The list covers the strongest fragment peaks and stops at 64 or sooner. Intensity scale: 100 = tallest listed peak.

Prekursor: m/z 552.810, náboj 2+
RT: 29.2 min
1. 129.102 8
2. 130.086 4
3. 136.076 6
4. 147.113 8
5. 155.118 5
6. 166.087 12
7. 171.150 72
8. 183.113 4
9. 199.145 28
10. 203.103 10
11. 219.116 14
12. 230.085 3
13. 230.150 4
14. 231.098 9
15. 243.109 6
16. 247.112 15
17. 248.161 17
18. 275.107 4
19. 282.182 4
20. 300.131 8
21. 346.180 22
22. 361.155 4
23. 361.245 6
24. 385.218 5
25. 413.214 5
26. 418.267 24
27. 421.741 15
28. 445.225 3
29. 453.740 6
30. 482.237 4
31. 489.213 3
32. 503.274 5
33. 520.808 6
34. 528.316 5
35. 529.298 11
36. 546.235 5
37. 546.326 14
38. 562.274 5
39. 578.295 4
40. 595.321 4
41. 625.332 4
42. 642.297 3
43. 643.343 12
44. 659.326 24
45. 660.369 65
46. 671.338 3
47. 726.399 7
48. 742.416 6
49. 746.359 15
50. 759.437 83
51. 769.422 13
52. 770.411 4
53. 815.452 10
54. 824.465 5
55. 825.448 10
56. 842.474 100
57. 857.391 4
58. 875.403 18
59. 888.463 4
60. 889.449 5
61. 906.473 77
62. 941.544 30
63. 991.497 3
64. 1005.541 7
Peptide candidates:
1. VVM[+15.9949]VNQGLTK | 0.99
Theoretical neutral mass: 1103.6009 Da; Bond coverage: 9 of 9; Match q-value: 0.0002; Species: Homo sapiens
Fragment annotation: {"y1": 147.113, "y2": 248.161, "y3": 361.245, "y4": 418.267, "y5": 546.326, "y6": 660.369, "y7": 759.437, "y8": 906.473, "y8²⁺": 453.740, "y9": 1005.541, "y9²⁺": 503.274, "b2": 199.145, "b3": 346.180, "y1-H2O": 129.102, "y1-NH3": 130.086, "y2-H2O": 230.150, "y5-H2O": 528.316, "y5-NH3": 529.298, "y6-NH3": 643.343, "y7-NH3": 742.416, "y8-CH4SO": 842.474, "y8-H2O": 888.463, "y8-NH3": 889.449, "y8-CH4SO²⁺": 421.741, "y8-NH3²⁺": 445.225, "y9-CH4SO": 941.544, "b3-CH4SO": 282.182, "a2": 171.150, "precursor-CH4SO²⁺": 520.808, "int. VM[+15.9949]-CO": 219.116, "int. NQ": 243.109, "int. VM[+15.9949]": 247.112, "int. NQG": 300.131, "int. M[+15.9949]VN": 361.155, "int. NQGL": 413.214, "int. M[+15.9949]VNQ": 489.213}
Another precursor seems to contribute: TEESPSGRGW, 2+, precursor 553.25. Ions: b2 231.098, y5 562.274, y6 659.326, y7 746.359, y8 875.403

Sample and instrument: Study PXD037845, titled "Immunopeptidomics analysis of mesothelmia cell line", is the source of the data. The sample originates from Homo sapiens. Cryomilled cells lysed in IGEPAL buffer; HLA-I complexes captured with W6/32 antibody, eluted with 10% acetic acid, RP-HPLC fractionated into 48 fractions concatenated to 10; nanoLC C18 Orbitrap Fusion DDA, HCD, no enzyme. Note that the peptides were measured with no protease digestion. Data acquired on Orbitrap Fusion.